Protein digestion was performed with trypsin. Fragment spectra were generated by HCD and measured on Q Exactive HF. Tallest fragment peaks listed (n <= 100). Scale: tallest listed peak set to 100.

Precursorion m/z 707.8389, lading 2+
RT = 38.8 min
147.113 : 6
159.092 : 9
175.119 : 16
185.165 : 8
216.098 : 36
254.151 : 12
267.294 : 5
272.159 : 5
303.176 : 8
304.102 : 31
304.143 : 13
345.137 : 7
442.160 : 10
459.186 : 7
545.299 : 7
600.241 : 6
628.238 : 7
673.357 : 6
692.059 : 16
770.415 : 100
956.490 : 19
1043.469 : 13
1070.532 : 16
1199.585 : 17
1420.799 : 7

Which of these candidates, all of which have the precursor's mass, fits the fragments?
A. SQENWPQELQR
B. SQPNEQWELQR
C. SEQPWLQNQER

A - SQENWPQELQR. A count of matched b and y ions gives 11 for A, 5 for B and 3 for C.

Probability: 99%
Annotated peaks:
770.42,y6
216.10,b2
956.49,y7
1199.59,y9
1070.53,y8
175.12,y1
442.16,b4-NH3
159.09,immonium W
303.18,y2
459.19,b4
345.14,b3
545.30,y4
628.24,b5-NH3
673.36,y5